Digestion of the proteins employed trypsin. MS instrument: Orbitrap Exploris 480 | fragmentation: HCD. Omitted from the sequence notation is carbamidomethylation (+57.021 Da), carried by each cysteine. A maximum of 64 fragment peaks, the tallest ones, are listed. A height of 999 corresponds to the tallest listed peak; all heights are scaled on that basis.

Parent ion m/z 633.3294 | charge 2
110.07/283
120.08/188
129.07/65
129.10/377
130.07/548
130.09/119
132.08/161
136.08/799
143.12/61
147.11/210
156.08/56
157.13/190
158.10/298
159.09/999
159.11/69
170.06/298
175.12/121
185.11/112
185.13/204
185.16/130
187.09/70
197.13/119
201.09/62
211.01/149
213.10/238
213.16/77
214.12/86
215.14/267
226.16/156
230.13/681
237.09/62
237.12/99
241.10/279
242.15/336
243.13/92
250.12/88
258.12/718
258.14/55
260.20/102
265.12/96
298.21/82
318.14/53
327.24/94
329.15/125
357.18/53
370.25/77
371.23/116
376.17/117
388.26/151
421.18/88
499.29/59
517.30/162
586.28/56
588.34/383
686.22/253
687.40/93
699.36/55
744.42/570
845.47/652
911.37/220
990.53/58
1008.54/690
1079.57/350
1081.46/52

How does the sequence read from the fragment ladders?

The precursor at m/z 633.3294, charge 2+, has a neutral mass of 1264.644 Da.

For the y series, read from the C-terminus and start from water plus a proton (19.018):
y1 147.11: +128.09 = K
y2 260.20: +113.09 = L/I
y3 388.26: +128.06 = Q
y4 517.30: +129.04 = E
y5 588.34: +71.04 = A
y6 687.40: +99.06 = V
y7 744.42: +57.02 = G
y8 845.47: +101.05 = T
y9 1008.54: +163.07 = Y
y10 1079.57: +71.03 = A
What remains between the final y ion and the whole peptide (MH+)? 186.08 = W

Stepping through the b ions from the N-terminus, beginning from a proton (1.007):
b2 258.12: +257.11 = a mass that would fit A + W, or E + Q
b3 421.18: +163.06 = Y

The matching sequence is WAYTGVAEQLK, which has a calculated mass of 1264.645 Da. Caveat: nothing in these steps tells L from I.

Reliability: 99%
Peaks accounted for: y1-H2O 129.10, y1-NH3 130.09, Y immonium 136.08, y1 147.11, W immonium 159.09, int(AE) 201.09, a2 230.13, int(YT-CO) 237.12, int(QL) 242.15, b2 258.12, int(TGV) 258.14, y2 260.20, int(YT) 265.12, int(AEQ) 329.15, int(GVAE) 357.18, y3-H2O 370.25, y3-NH3 371.23, y3 388.26, b3 421.18, y4-H2O 499.29, y4 517.30, y5 588.34, y6 687.40, y7 744.42, y8 845.47, y9-H2O 990.53, y9 1008.54, y10 1079.57